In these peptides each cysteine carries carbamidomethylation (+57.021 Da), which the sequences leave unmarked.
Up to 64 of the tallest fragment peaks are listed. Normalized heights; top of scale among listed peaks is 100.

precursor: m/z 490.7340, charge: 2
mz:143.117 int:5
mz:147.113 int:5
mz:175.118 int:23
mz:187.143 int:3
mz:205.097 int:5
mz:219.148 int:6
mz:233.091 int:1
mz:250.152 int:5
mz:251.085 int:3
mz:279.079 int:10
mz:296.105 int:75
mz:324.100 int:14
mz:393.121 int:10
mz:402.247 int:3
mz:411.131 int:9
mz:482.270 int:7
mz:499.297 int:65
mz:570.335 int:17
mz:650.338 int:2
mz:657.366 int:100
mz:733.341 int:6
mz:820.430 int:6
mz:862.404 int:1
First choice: CYSAPGGIR
Estimated confidence: confident, 99%
Elemental formula: C41H65N13O13S
Theoretical neutral mass: 979.4546 Da
Error: -1.1 ppm
Explained intensity: 87%
Precursor neutral mass: 979.453 Da
Labelled peaks: 657.366 = y7; 296.105 = a2; 499.297 = y5; 175.118 = y1; 570.335 = y6; 324.100 = b2; 393.121 = b3-18; 411.131 = b3; 482.270 = y5-17; 820.430 = y8; 250.152 = y5^2+; 402.247 = y4

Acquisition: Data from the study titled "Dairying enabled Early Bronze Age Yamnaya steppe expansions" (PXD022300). Sample details: organism: Homo sapiens; material: dental calculus (ancient). Protease used: trypsin. The measurements were made on Q Exactive HF.